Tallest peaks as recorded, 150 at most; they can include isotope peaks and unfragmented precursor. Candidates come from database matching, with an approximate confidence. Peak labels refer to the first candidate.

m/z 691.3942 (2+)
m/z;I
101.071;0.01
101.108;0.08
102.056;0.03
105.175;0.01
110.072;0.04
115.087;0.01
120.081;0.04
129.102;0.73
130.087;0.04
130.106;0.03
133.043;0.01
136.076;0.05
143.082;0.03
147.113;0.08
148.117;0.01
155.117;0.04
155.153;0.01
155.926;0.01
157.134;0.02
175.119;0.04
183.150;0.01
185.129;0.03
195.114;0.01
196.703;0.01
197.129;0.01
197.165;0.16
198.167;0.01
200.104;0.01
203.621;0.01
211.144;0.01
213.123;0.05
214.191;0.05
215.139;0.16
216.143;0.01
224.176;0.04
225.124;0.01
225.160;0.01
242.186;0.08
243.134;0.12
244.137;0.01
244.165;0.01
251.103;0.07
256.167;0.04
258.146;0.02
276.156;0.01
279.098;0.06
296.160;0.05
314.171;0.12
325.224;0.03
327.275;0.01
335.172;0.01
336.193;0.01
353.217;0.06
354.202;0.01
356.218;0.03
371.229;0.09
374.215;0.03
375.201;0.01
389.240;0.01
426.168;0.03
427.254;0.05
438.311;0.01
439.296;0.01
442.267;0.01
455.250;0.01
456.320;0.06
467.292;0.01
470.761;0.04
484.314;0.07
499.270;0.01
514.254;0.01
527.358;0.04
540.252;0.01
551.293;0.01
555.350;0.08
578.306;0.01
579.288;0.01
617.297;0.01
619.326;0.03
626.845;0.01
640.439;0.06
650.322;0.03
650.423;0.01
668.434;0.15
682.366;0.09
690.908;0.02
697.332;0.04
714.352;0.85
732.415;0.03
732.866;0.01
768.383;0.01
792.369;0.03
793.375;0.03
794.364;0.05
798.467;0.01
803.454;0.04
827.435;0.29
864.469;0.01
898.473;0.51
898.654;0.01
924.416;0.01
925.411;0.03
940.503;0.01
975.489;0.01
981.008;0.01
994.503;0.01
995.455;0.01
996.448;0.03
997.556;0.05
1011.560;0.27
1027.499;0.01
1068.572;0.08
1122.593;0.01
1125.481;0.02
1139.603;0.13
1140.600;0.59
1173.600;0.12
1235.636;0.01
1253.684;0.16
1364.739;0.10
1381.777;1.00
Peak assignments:
  101.07 immonium Q
  101.11 a1
  102.06 immonium E
  157.13 internal IA-CO
  175.12 y1
  183.15 internal LP-CO
  185.13 internal IA
  200.10 internal QA
  211.14 internal LP
  214.19 a2
  215.14 internal IE-CO
  216.14 internal IE-CO iso1
  224.18 b2-H2O
  225.12 internal IE-H2O
  225.16 b2-NH3
  242.19 b2
  243.13 internal IE
  244.14 internal IE iso1
  296.16 internal EIA-H2O
  314.17 internal EIA
  353.22 b3-H2O
  354.20 b3-NH3
  356.22 internal IEI
  371.23 b3
  374.22 y3
  427.25 internal IEIA
  456.32 a4
  484.31 b4
  527.36 a5
  555.35 b5
  617.30 y5
  640.44 a6
  650.42 b6-H2O
  668.43 b6
  697.33 y6-NH3
  714.35 y6
  827.44 y7
  898.47 y8
  1011.56 y9
  1122.59 y10-H2O
  1140.60 y10
  1253.68 y11
  1381.78 precursor
Possible peptides:
1. KIEIALPNEQAR (0.99)
Modifications: none
Theoretical neutral mass: 1380.7725 Da
Share of listed intensity explained: 65%
From protein: AAA+ ATPase domain-containing protein (NEMVEDRAFT_v1g215693, A7SQ60)
Measured neutral mass: 1380.774 Da

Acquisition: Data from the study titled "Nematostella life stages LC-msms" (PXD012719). The sample under study is from Nematostella vectensis. The enzyme used for digestion was trypsin. The instrument used was Q Exactive. Where isotope peaks gave a fragment's charge, it was converted to its singly charged m/z.